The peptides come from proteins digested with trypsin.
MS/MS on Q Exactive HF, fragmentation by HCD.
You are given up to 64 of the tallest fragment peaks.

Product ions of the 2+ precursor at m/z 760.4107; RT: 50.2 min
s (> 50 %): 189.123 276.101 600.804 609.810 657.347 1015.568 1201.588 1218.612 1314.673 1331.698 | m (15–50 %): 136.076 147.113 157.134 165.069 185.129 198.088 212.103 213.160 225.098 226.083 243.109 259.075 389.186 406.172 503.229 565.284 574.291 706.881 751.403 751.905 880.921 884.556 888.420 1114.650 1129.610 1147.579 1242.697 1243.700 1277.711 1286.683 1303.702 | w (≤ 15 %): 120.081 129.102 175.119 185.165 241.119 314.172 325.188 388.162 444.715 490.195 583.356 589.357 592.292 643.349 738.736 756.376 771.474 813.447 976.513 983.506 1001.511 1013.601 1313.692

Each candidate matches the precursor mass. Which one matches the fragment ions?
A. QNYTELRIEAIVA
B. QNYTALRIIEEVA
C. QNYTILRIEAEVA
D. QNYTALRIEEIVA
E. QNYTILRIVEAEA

QNYTELRIEAIVA, listed as A. Matched b and y ions: 13 for A, 7 for B, 7 for C, 9 for D and 5 for E.

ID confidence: very high, 99%
Peak assignments: 136.076 imm(Y); 157.134 int. AI-CO; 185.129 int. AI; 185.165 int. IV-CO; 189.123 y2+; 213.160 int. IV; 225.098 b2-H2O+; 226.083 b2-NH3+; 243.109 b2+; 314.172 int. IEA; 388.162 b3-H2O+; 406.172 b3+; 444.715 b7-NH3++; 490.195 b4-NH3+; 565.284 b9-H2O++; 574.291 b9++; 600.804 b10-H2O++; 609.810 b10++; 657.347 b11-H2O++; 706.881 b12-H2O++; 751.403 p-H2O++; 751.905 p-H2O++ isotope; 771.474 y7+; 884.556 y8+; 888.420 b7-NH3+; 1001.511 b8-NH3+; 1013.601 y9+; 1114.650 y10+; 1147.579 b9+; 1201.588 b10-NH3+; 1218.612 b10+; 1277.711 y11+; 1303.702 a11+; 1313.692 b11-H2O+; 1314.673 b11-NH3+; 1331.698 b11+